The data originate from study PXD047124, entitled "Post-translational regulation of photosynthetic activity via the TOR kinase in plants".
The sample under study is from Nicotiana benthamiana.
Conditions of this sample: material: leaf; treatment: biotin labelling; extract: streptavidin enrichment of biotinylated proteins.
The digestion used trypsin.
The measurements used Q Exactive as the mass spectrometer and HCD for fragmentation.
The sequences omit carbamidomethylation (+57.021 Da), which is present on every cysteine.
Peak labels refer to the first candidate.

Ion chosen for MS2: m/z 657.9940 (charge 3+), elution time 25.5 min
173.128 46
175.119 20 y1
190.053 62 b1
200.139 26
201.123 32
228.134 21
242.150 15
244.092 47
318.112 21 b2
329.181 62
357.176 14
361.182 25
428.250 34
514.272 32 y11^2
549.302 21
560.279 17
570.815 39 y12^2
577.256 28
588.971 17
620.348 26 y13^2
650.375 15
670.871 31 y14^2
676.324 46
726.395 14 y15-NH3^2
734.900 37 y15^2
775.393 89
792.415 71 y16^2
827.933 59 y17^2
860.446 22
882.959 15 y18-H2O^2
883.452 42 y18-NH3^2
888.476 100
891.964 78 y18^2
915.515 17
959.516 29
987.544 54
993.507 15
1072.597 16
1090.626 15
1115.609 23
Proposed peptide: [Acetyl]-M[Oxidation]QADQTVISLRPGGGGGNR
P(correct): 99%
PTMs: acetylation on the N-terminus and oxidation on M1
Theoretical neutral mass: 1970.9592 Da
Error: +0.5 ppm
Explained intensity: 39%
Cleavages seen: 9 of 18
Probable second peptide in the scan: SIQVIVVTDGER/2 at m/z 658.37, with 201.123 (b2) | 329.181 (b3) | 361.182 (y3) | 428.250 (b4) | 577.256 (y5) | 676.324 (y6) | 775.393 (y7) | 888.476 (y8) | 987.544 (y9) | 1115.609 (y10)